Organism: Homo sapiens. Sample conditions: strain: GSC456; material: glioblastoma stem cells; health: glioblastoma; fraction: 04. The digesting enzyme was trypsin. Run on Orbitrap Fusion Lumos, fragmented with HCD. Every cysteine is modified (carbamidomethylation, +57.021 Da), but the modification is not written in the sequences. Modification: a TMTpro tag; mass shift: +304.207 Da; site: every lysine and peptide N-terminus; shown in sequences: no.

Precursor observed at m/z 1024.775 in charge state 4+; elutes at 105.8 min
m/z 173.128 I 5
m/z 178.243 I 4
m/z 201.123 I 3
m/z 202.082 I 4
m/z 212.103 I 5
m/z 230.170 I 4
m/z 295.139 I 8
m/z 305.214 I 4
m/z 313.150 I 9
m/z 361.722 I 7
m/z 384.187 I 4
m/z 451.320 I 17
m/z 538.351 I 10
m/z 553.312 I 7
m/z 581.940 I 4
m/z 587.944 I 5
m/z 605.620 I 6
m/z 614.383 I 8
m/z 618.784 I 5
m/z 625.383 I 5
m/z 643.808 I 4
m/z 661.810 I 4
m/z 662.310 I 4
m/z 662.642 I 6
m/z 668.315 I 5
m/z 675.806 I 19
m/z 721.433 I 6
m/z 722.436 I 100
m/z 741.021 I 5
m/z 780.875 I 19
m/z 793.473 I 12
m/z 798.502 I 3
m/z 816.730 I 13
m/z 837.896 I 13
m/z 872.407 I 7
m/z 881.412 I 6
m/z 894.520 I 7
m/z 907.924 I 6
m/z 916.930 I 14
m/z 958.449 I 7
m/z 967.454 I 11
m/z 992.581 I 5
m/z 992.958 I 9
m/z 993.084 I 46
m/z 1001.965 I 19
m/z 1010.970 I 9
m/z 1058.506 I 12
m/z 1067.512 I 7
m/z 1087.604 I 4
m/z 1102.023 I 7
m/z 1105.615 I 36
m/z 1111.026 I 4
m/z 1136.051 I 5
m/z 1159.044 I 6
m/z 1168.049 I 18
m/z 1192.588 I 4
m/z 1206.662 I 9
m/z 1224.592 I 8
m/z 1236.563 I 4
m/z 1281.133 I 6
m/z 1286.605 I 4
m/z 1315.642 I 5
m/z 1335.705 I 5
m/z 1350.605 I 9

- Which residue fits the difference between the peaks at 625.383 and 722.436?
  Observed 97.053, residue mass 97.053, matched to proline (P).

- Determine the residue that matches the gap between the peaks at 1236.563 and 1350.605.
  Here the gap is 114.042, a match for asparagine (N) with its residue mass of 114.043.

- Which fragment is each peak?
  m/z 173.128: internal-SI-CO
m/z 201.123: internal-SI
m/z 202.082: internal-NS
m/z 212.103: internal-NP
m/z 295.139: internal-TPN-H2O
m/z 305.214: tag ion
m/z 313.150: internal-TPN
m/z 361.722: y4++
m/z 384.187: internal-PNTA
m/z 451.320: y1+
m/z 538.351: y2+
m/z 553.312: y8++
m/z 618.784: b7++
m/z 625.383: y3+
m/z 675.806: b8++
m/z 722.436: y4+
m/z 780.875: b10++
m/z 793.473: y5+
m/z 837.896: b11++
m/z 872.407: b12-H2O++
m/z 881.412: b12++
m/z 894.520: y6+
m/z 907.924: b13-H2O++
m/z 916.930: b13++
m/z 958.449: b14-H2O++
m/z 967.454: b14++
m/z 1001.965: b15-H2O++
m/z 1010.970: b15++
m/z 1058.506: b16-H2O++
m/z 1067.512: b16++
m/z 1087.604: y8-H2O+
m/z 1102.023: b17-H2O++
m/z 1105.615: y8+
m/z 1111.026: b17++
m/z 1159.044: b18-H2O++
m/z 1168.049: b18++
m/z 1206.662: y9+
m/z 1224.592: b19++
m/z 1236.563: b7+
m/z 1281.133: b20++
m/z 1286.605: b8-CH4SO+
m/z 1315.642: b21-H2O++
m/z 1335.705: y10+
m/z 1350.605: b8+

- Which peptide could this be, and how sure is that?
  EQFM[Oxidation]ENHNPINSATSISNIISIETPNTAPSSK, probability 99%

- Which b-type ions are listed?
  b7, b8, b10, b11, b12, b13, b14, b15, b16, b17, b18, b19 and b20.

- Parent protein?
  RWD domain-containing protein 4 (RWDD4, Q6NW29), residues 109 to 140.